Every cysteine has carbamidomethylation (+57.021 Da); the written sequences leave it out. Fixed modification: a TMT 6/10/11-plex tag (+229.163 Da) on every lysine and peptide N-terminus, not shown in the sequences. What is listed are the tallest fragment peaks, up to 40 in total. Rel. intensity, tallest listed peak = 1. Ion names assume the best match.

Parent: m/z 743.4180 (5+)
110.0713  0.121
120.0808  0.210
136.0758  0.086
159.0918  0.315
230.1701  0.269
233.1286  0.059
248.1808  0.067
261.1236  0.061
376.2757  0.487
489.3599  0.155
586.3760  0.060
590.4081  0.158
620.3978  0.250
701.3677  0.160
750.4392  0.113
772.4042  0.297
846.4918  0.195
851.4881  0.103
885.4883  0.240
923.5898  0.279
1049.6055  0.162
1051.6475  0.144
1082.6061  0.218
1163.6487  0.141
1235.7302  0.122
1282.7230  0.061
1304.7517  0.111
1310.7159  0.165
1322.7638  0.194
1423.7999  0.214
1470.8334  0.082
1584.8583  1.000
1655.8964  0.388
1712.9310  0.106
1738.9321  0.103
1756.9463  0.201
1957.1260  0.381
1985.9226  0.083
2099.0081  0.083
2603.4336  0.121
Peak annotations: 1584.8583 is b12+; 376.2757 is y1+; 1655.8964 is b13+; 1957.1260 is y12+; 923.5898 is b6+; 230.1701 is whole tag; 120.0808 is imm. F; 1756.9463 is b14+; 846.4918 is internal PYIKD; 1322.7638 is b10+; 590.4081 is y3+; 489.3599 is y2+; 1051.6475 is b7+; 1235.7302 is b9+; 750.4392 is y4+; 1304.7517 is b10-H2O+; 1738.9321 is b14-H2O+; 851.4881 is y5+; 136.0758 is imm. Y; 261.1236 is internal PY; 586.3760 is internal IKD; 233.1286 is internal PY-CO
Shortlist:
* VIRPLDQPSSFDATPYIKDLFTCTIK, probability 90%
Modifications: only the fixed ones
Molecular formula: C162[13C]12H277N36[15N]3O47S
Precursor error: +0.5 ppm
Explained intensity: 63%
Protein match: Cullin-associated NEDD8-dissociated protein 1 (CAND1, Q86VP6)

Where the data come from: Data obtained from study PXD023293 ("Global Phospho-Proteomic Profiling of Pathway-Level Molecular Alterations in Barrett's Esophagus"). Species of origin: Homo sapiens. Experimental condition: material: esophageal biopsy; multiplexed: Barrett's esophagus, paired adjacent normal and non-Barrett's control biopsies. The protein sample was treated with trypsin for digestion. Recorded on Q Exactive HF-X. The software merged each recognised isotope cluster into one peak at charge 1.